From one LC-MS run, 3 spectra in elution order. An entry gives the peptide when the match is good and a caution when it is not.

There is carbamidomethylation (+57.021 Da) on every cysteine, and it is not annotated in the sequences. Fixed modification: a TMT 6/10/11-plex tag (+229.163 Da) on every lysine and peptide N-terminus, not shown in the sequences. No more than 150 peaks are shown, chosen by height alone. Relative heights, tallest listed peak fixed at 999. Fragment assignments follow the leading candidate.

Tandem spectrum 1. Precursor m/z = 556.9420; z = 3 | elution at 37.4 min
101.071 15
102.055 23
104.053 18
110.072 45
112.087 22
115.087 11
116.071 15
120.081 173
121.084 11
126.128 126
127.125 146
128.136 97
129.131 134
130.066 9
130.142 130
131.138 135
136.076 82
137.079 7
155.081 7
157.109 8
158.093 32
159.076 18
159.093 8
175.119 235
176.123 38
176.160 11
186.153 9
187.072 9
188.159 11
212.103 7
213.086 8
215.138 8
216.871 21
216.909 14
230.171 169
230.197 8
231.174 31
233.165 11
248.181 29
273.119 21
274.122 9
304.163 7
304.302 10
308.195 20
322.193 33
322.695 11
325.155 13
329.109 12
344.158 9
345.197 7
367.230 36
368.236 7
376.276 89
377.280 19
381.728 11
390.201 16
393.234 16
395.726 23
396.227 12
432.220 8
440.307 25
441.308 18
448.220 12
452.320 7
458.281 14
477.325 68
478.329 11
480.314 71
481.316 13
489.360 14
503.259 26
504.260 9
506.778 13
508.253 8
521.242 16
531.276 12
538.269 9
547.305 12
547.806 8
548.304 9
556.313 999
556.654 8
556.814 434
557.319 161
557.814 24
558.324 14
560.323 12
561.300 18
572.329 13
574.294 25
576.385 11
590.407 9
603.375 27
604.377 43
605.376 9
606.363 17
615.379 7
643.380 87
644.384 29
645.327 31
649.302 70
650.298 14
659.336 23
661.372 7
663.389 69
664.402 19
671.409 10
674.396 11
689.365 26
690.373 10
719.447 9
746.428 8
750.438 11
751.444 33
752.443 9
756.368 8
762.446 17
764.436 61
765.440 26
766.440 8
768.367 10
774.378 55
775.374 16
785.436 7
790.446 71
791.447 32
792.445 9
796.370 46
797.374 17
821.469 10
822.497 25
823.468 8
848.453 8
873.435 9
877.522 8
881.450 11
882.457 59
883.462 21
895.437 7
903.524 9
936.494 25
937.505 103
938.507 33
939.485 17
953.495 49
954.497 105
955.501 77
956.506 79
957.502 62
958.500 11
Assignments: 175.119 [y1], 304.163 [y2], 432.220 [y3], 503.259 [y4], 574.294 [y5], 645.327 [y6], 774.378 [y7], 873.435 [y8], 390.201 [b1], 521.242 [b2], 649.302 [b3], 796.370 [b4], 895.437 [b5], 157.109 [y1-H2O], 158.093 [y1-NH3], 756.368 [y7-H2O], 101.071 [imm Q], 102.055 [imm E], 104.053 [imm M], 112.087 [imm R-NH3], 120.081 [imm F], 230.171 [tag ion], 126.128 [reporter ion], 127.125 [reporter ion], 128.136 [reporter ion], 129.131 [reporter ion], 130.142 [reporter ion], 131.138 [reporter ion], 121.084 [imm F M+1], 176.123 [y1 M+1], 231.174 [tag ion M+1], 504.260 [y4 M+1], 775.374 [y7 M+1], 797.374 [b4 M+1]
Match: CMQFVEAAAQER (0.99)
Cleavages seen: 11 of 11; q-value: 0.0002; Observed mass: 1667.804 Da
Another precursor seems to contribute: HIYFITGETK/3 at m/z 556.33, with 376.276 [y1], 477.325 [y2], 480.314 [b2], 606.363 [y3], 643.380 [b3], 663.389 [y4], 764.436 [y5], 790.446 [b4], 877.522 [y6]

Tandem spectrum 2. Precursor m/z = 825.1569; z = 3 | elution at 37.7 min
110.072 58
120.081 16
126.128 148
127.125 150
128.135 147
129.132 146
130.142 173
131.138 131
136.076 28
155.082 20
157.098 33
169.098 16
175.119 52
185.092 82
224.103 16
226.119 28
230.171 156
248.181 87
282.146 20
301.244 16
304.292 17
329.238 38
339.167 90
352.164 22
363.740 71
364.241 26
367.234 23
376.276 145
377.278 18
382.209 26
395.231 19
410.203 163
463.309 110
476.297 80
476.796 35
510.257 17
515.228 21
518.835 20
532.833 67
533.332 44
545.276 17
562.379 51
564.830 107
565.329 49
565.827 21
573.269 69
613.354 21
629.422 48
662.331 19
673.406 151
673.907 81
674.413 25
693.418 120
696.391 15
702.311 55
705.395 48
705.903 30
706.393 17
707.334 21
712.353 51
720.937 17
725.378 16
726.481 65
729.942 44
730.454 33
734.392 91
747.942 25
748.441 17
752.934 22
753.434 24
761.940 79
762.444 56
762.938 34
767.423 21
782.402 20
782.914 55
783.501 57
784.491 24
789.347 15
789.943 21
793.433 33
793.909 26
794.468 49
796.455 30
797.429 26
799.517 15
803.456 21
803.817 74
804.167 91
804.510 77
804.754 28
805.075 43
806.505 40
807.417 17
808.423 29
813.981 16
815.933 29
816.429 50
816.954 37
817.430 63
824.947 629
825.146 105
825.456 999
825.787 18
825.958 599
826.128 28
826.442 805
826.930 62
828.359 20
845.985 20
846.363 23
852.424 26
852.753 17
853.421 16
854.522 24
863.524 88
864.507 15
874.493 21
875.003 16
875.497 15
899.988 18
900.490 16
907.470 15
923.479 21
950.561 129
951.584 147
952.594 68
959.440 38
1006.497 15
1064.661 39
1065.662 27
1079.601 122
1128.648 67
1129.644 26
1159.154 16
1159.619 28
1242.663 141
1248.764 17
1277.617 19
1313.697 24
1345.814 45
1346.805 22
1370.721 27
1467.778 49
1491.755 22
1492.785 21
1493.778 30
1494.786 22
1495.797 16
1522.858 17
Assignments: 376.276 [y1], 629.422 [y4], 726.481 [y5], 363.740 [y5++], 783.501 [y6], 854.522 [y7], 951.584 [y8], 476.297 [y8++], 1064.661 [y9], 532.833 [y9++], 1248.764 [y11], 1345.814 [y12], 673.406 [y12++], 863.524 [b3], 1128.648 [b6], 564.830 [b6++], 613.354 [b7++], 705.395 [b9++], 1522.858 [b10], 761.940 [b10++], 845.985 [b12++], 874.493 [b13++], 696.391 [b9-H2O++], 752.934 [b10-H2O++], 753.434 [b10-NH3++], 803.817 [p-CH4SO+++], 226.119 [int. PAG], 282.146 [int. PPS], 395.231 [int. PPSL], 230.171 [tag ion], 126.128 [reporter ion], 127.125 [reporter ion], 128.135 [reporter ion], 129.132 [reporter ion], 130.142 [reporter ion], 131.138 [reporter ion], 364.241 [y5++ M+1], 377.278 [y1 M+1], 476.796 [y8++ M+1], 533.332 [y9++ M+1], 565.329 [b6++ M+1], 565.827 [b6++ M+2], 673.907 [y12++ M+1], 674.413 [y12++ M+2], 705.903 [b9++ M+1], 762.444 [b10++ M+1], 952.594 [y8 M+1], 1065.662 [y9 M+1], 1129.644 [b6 M+1]
Match: M(ox)EKPPAPPSLPAGPPGVK (0.99)
Cleavages seen: 10 of 17; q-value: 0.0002; Observed mass: 2472.449 Da

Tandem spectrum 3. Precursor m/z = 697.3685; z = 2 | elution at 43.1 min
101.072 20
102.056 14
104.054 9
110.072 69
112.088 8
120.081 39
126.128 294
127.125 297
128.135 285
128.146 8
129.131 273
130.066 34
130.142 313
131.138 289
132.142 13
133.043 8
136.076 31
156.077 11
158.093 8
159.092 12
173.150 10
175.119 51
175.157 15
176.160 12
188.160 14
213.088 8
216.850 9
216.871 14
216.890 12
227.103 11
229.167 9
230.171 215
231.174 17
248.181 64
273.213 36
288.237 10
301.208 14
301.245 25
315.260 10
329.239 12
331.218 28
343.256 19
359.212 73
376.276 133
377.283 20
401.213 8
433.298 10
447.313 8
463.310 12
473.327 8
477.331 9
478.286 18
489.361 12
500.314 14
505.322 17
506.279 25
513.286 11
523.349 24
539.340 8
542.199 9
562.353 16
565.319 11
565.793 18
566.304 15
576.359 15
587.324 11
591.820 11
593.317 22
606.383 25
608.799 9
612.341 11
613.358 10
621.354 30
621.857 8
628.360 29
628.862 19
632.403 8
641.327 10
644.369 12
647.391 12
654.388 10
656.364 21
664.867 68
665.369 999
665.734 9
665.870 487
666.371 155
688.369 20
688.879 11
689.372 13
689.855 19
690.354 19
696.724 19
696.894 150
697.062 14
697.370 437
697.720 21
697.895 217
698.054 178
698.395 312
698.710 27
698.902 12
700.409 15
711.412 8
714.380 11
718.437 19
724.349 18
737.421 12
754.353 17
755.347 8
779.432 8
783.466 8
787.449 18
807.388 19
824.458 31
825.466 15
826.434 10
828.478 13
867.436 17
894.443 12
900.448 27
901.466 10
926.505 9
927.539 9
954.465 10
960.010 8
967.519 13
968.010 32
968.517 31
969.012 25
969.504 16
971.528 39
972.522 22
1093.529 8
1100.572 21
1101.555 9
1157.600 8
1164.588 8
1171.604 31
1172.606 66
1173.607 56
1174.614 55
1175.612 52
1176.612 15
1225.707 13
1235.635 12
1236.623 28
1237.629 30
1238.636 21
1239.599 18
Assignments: 376.276 [y1], 523.349 [y2], 401.213 [y4++], 359.212 [b1], 506.279 [b2], 593.317 [b3], 724.349 [b4], 606.383 [y3-CH4SO], 737.421 [y4-CH4SO], 824.458 [y5-CH4SO], 971.528 [y6-CH4SO], 807.388 [b5-CH4SO], 954.465 [b6-CH4SO], 331.218 [a1], 478.286 [a2], 565.319 [a3], 665.369 [p-CH4SO++], 688.369 [p-H2O++], 697.370 [p++], 102.056 [imm E], 104.054 [imm M], 120.081 [imm F], 230.171 [tag ion], 126.128 [reporter ion], 127.125 [reporter ion], 128.135 [reporter ion], 129.131 [reporter ion], 130.142 [reporter ion], 131.138 [reporter ion], 132.142 [reporter ion M+1], 231.174 [tag ion M+1], 377.283 [y1 M+1], 665.870 [p-CH4SO++ M+1], 666.371 [p-CH4SO++ M+2], 825.466 [y5-CH4SO M+1]
Match: EFSMM(ox)FK (0.75); or EFSM(ox)MFK (0.15)
Same sequence; the site is what is uncertain.
Observed mass: 1392.722 Da

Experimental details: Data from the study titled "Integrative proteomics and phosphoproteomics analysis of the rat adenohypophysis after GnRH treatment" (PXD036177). Species sampled: Rattus norvegicus. Recorded for this sample: material: adenohypophysis; multiplexed conditions: negative control and GnRH (gonadorelin) treated. Digestion was done with trypsin. The peptide ions were fragmented by HCD; the mass spectrometer was Q Exactive HF.